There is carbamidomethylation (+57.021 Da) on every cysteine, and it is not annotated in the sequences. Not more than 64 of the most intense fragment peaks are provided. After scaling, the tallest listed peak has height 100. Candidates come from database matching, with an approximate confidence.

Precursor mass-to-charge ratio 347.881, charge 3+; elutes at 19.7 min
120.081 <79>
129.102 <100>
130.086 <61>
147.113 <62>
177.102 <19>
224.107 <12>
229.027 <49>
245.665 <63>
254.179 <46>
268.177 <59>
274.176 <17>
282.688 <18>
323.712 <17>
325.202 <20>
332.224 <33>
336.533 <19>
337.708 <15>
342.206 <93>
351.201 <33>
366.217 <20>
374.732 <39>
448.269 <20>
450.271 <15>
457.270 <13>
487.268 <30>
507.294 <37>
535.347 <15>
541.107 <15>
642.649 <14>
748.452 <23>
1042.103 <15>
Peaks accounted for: [(129.10, "y1-18"), (342.21, "precursor-17^3"), (120.08, "imm F"), (147.11, "y1"), (130.09, "y1-17"), (268.18, "b4^2"), (374.73, "b7^2"), (507.29, "y5"), (351.20, "y3"), (748.45, "b7"), (448.27, "b8^2"), (366.22, "b7-17^2"), (535.35, "b4"), (337.71, "b6-17^2"), (450.27, "y4"), (457.27, "y8^2")]
Candidate peptides:
#1 KRIHGVGFK, probability 99%
PTMs: none | Chemical formula: C48H80N16O10 | Matched intensity: 64% | Protein's organism: Homo sapiens | Order not fixed by the main ion series: R2-H4

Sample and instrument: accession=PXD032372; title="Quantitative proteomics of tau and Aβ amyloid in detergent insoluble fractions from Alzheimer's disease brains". Sample from Homo sapiens. Recorded for this sample: material: frontal cortex; clinical group: Alzheimer's disease. Peptides were generated by digestion with Lys-N. Mass spectrometer: Orbitrap Eclipse. Fragmentation method: HCD.